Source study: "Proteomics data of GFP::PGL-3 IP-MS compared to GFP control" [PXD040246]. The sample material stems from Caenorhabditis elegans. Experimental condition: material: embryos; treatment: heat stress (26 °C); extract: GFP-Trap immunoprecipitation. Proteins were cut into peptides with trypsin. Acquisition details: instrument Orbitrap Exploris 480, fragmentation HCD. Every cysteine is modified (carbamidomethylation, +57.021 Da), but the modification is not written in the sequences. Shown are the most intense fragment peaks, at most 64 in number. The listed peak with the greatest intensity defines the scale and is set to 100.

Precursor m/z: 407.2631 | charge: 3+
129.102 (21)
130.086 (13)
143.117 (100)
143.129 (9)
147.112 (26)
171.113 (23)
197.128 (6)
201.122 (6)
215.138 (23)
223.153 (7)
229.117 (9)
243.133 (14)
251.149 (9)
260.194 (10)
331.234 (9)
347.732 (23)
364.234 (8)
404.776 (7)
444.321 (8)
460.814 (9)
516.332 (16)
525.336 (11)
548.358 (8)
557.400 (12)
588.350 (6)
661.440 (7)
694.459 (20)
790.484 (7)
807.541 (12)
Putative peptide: AVELLHLLALK (very high)
Formula: C58H102N14O14
Share of listed intensity explained: 89%
Backbone bonds with an ion: 9 of 10
Source protein: tRNA/rRNA methyltransferase SpoU type domain-containing protein (CELE_T14B4.1, Q22484)
Measured neutral mass: 1218.767 Da
Residues whose order the peaks leave open: A1-V2
Fragment assignments:
ion	m/z
y1	147.112
y2	260.194
y3	331.234
y4	444.321
y5	557.400
y6	694.459
y6++	347.732
y7	807.541
y8++	460.814
y9++	525.336
b2	171.113
y1-H2O	129.102
y1-NH3	130.086
y9-H2O++	516.332
a2	143.117
internal VE-CO	201.122
internal EL-CO	215.138
internal LH-CO	223.153
internal VE	229.117
internal EL	243.133
internal LH	251.149
internal LLH	364.234